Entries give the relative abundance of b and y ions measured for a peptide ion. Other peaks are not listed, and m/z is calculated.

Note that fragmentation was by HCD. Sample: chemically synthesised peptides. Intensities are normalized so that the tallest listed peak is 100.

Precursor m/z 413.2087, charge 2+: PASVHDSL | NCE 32
110.0706, 89 = imm H; 132.1019, 30 = y1; 169.0972, 39 = b2; 219.1339, 25 = y2; 246.6319, 59 = b5 2+;
256.1292, 17 = b3; 304.1454, 100 = b6 2+; 334.1609, 5 = y3; 347.6614, 38 = b7 2+; 355.1976, 13 = b4;
471.2198, 82 = y4; 492.2565, 6 = b5; 570.2882, 11 = y5; 607.2834, 8 = b6; 657.3203, 30 = y6;
694.3155, 5 = b7; 728.3574, 54 = y7

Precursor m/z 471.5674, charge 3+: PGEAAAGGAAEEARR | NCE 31
155.0815, 67 = b2; 175.1190, 18 = y1; 201.6322, 7 = y3 2+; 266.1535, 5 = y4 2+; 284.1241, 67 = b3;
330.6748, 2 = y5 2+; 355.1612, 36 = b4; 366.1934, 3 = y6 2+; 401.7119, 2 = y7 2+; 402.2572, 6 = y3;
426.1983, 11 = b5; 430.2227, 6 = y8 2+; 458.7334, 42 = y9 2+; 494.2520, 60 = y10 2+; 497.2354, 4 = b6;
529.7705, 69 = y11 2+; 565.2891, 77 = y12 2+; 611.2784, 2 = b8; 629.8104, 41 = y13 2+; 658.3211, 100 = y14 2+;
682.3155, 1 = b9; 731.3795, 1 = y6; 916.4595, 2 = y9

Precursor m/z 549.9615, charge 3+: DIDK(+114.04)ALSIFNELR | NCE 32
175.1190, 6 = y1; 229.1183, 10 = b2; 288.2030, 14 = y2; 339.6821, 7 = y5 2+; 344.1452, 2 = b3;
396.2242, 2 = y6 2+; 417.2456, 11 = y3; 531.2885, 50 = y4; 586.2831, 2 = b4; 652.8697, 2 = y10 2+;
657.3203, 9 = b5; 678.3569, 100 = y5; 710.3832, 3 = y11 2+; 770.4043, 6 = b6; 791.4410, 19 = y6;
857.4363, 11 = b7; 878.4730, 36 = y7; 970.5204, 3 = b8; 991.5571, 12 = y8; 1062.5942, 13 = y9

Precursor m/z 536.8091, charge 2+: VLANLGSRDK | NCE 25
147.1128, 11 = y1; 213.1598, 73 = b2; 262.1397, 1 = y2; 284.1969, 17 = b3; 395.2143, 14 = y7 2+;
398.2398, 16 = b4; 418.2408, 2 = y3; 430.7329, 100 = y8 2+; 463.7563, 3 = b9 2+; 487.2749, 56 = y9 2+;
505.2729, 8 = y4; 511.3239, 13 = b5; 562.2944, 81 = y5; 675.3784, 29 = y6; 789.4213, 43 = y7;
860.4584, 100 = y8; 926.5054, 13 = b9; 973.5425, 6 = y9

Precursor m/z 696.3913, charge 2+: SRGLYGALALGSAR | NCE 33
175.1190, 85 = y1; 244.1404, 50 = b2; 246.1561, 9 = y2; 301.1619, 8 = b3; 333.1881, 6 = y3;
353.1876, 5 = b7 2+; 390.2096, 28 = y4; 409.7296, 10 = b8 2+; 414.2459, 9 = b4; 445.2481, 14 = b9 2+;
501.7902, 5 = b10 2+; 503.2936, 21 = y5; 530.3009, 4 = b11 2+; 574.3307, 35 = y6; 577.3093, 11 = b5;
634.3307, 5 = b6; 652.8753, 12 = y13 2+; 705.3679, 26 = b7; 758.4519, 23 = y8; 815.4734, 97 = y9;
818.4519, 32 = b8; 889.4890, 59 = b9; 978.5367, 80 = y10; 1002.5731, 33 = b10; 1059.5946, 20 = b11;
1091.6207, 15 = y11; 1146.6266, 13 = b12; 1148.6422, 100 = y12; 1217.6637, 24 = b13